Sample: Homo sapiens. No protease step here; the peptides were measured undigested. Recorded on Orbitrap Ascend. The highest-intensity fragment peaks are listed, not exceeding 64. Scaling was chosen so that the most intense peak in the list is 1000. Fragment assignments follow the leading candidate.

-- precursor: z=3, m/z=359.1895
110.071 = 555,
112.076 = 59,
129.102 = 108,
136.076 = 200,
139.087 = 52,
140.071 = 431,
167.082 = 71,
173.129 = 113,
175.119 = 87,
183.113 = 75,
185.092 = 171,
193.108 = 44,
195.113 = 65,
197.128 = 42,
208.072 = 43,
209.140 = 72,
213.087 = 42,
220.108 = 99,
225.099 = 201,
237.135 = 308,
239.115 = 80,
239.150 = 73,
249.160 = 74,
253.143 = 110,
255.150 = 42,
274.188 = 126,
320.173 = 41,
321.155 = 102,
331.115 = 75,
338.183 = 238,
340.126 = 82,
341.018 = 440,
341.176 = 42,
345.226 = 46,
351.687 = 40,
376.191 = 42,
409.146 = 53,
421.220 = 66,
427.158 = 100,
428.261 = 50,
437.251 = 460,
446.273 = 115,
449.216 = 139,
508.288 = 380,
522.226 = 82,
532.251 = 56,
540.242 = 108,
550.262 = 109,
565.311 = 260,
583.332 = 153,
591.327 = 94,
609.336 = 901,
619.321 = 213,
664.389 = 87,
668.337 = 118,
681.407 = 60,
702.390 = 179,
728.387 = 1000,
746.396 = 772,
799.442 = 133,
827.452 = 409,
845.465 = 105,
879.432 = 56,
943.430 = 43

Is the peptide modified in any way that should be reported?
No modifications to list.

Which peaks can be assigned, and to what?
| m/z | ion |
|---|---|
| 338.18 | y2 |
| 437.25 | y3 |
| 508.29 | y4 |
| 609.34 | y5 |
| 746.40 | y6 |
| 845.47 | y7 |
| 320.17 | y2-H2O |
| 321.16 | y2-NH3 |
| 591.33 | y5-H2O |
| 728.39 | y6-H2O |
| 827.45 | y7-H2O |
| 213.09 | b2-H2O |
| 449.22 | b4-H2O |
| 550.26 | b5-H2O |
| 209.14 | int(VH-CO) |
| 237.14 | int(VH) |
| 239.12 | int(HT) |
| 428.26 | int(TAVR) |
| 110.07 | immonium H |
| 136.08 | immonium Y |

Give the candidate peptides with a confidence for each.
ETVHTAVRY
Chance of being right: 0.99
Close rivals: none close

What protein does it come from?
Transportin-3 (TNPO3, Q9Y5L0), residues 471 to 479.

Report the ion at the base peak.
The ion y6-H2O accounts for m/z 728.387: the last 6 residues (HTAVRY), charge 1+ after loss of water.

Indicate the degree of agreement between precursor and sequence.
Calculated m/z 359.1892 implies an error of +0.8 ppm.

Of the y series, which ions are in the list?
y2, y3, y4, y5, y6 and y7.